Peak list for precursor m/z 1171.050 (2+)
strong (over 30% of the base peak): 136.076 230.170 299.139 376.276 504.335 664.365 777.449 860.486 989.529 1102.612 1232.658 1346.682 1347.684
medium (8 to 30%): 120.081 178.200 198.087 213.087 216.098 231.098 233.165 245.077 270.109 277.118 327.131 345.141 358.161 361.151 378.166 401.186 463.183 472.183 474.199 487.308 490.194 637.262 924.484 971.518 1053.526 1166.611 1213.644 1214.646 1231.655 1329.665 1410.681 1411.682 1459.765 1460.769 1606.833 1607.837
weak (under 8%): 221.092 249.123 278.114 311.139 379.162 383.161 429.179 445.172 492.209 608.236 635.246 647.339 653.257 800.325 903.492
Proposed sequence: YYGGTEFIDELEM[Oxidation]LC[Carbamidomethyl]QK[TMT6plex]
Estimated probability: 0.99
PTMs: oxidation on M13, carbamidomethylation on C15 and a TMT 6/10/11-plex tag on K17 | Elemental formula: C101[13C]4H158N21[15N]O34S2 | Calculated mass: 2340.0857 Da | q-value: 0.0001 | Residues the ladder does not order: G3-I8, D9-E10
Peaks accounted for: 376.276 y1 +K[TMT6plex] | 504.335 y2 +Q | 664.365 y3 +C[Carbamidomethyl] | 777.449 y4 +L | 924.484 y5 +M[Oxidation] | 1053.526 y6 +E | 1166.611 y7 +L | 1410.681 y9 +DE | 327.131 b2 +YY | 487.308 y2-NH3 | 647.339 y3-NH3 | 860.486 y5-CH4SO | 989.529 y6-CH4SO | 1102.612 y7-CH4SO | 1231.655 y8-CH4SO | 1346.682 y9-CH4SO | 1459.765 y10-CH4SO | 1606.833 y11-CH4SO | 653.257 b6-H2O | 800.325 b7-H2O | 299.139 a2 | 198.087 internal GGT-H2O | 216.098 internal GGT | 278.114 internal YGG | 345.141 internal GGTE | 358.161 internal IDE | 378.166 internal TEF | 379.162 internal YGGT | 120.081 Imm-F | 136.076 Imm-Y | 230.170 intact tag | 1232.658 y8-CH4SO+i | 1347.684 y9-CH4SO+i | 1411.682 y9+i | 1460.769 y10-CH4SO+i

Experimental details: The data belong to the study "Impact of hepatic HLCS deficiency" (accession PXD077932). Source organism: Mus musculus. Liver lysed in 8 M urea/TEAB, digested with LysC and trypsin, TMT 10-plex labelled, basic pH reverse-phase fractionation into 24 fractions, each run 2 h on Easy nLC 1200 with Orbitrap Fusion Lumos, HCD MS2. Proteins were digested with trypsin. Instrument: Orbitrap Fusion Lumos (fragmentation by HCD).